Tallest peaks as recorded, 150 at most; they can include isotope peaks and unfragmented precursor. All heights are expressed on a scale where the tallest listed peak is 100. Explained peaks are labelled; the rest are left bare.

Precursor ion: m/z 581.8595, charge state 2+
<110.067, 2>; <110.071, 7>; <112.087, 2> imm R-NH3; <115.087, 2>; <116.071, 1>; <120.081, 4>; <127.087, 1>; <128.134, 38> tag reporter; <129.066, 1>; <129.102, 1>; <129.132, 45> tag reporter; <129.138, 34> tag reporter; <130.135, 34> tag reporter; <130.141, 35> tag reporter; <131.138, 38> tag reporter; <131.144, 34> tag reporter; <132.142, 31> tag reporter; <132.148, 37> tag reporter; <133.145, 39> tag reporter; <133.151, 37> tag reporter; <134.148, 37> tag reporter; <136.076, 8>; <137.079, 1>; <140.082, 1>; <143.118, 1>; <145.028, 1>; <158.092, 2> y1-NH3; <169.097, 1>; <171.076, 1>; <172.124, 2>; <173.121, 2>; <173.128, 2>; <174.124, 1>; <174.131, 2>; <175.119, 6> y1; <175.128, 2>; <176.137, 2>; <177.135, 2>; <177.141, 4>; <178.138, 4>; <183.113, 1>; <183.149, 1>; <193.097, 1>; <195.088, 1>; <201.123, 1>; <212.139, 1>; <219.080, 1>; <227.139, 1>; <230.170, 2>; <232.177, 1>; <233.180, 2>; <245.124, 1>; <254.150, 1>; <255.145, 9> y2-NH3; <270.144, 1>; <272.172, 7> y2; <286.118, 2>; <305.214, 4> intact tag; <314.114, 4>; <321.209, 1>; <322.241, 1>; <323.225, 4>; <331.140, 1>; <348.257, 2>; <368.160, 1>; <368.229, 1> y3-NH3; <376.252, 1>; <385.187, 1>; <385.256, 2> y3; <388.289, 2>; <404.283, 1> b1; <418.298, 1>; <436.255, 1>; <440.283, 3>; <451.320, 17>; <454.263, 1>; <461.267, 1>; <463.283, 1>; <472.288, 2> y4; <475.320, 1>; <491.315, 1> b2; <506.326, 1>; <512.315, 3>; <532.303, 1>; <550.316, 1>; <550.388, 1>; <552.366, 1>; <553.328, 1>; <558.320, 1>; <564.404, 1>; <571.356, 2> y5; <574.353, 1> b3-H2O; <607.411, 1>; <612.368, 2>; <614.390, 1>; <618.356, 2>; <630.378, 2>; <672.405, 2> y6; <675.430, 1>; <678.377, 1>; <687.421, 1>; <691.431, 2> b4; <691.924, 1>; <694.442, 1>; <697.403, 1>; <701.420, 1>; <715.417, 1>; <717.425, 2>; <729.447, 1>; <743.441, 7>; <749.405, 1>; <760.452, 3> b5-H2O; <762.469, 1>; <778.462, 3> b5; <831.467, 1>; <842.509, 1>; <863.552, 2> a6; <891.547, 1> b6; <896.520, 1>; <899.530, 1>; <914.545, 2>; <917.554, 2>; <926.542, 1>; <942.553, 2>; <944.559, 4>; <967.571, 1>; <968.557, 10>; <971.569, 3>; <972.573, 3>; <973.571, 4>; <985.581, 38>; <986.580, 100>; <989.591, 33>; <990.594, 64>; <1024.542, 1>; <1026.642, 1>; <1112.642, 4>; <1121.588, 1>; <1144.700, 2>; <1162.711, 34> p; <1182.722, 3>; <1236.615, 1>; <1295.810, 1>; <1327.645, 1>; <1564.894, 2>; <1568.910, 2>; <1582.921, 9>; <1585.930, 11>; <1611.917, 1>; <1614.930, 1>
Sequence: (+304.21)-VSTVSLPR
Est. probability: 90%
Formula: C45[13C]7H92N12[15N]2O15 | Calculated mass: 1161.7042 Da | Bond coverage: 7 of 7 | Observed mass: 1161.704 Da

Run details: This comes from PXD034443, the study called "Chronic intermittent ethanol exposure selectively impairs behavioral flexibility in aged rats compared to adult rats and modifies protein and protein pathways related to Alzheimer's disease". Origin (species): Rattus norvegicus. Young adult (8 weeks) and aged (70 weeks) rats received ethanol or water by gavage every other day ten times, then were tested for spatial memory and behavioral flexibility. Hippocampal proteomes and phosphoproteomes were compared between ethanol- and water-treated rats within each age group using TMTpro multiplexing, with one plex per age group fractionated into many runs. The sample: material: hippocampus; time: aged (70 weeks old at start); tmt mix: ethanol gavage and water gavage rats; fraction: 16. The enzyme used for digestion was trypsin. These spectra were measured on Q Exactive HF.